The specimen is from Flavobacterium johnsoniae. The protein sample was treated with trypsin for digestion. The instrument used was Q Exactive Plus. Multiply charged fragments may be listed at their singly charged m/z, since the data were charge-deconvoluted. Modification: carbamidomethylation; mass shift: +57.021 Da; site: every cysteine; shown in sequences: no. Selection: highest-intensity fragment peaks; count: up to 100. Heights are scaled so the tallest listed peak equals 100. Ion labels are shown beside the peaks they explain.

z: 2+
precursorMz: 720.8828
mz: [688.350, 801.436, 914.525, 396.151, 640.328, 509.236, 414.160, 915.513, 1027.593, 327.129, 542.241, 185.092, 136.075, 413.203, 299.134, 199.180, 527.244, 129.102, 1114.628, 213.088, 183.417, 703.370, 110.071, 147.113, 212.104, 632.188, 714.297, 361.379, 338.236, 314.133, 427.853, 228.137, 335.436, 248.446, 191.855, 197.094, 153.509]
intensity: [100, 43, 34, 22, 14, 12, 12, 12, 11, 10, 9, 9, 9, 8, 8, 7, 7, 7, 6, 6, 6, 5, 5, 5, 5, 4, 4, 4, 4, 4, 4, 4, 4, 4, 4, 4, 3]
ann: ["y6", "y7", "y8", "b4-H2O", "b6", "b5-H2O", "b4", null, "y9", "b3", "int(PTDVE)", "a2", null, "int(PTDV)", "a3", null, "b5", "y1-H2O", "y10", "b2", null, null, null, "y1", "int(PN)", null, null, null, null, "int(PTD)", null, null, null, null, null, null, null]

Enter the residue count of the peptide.
13 amino acid residues.

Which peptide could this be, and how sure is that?
1. DPNSLLIPTDVEK (99%)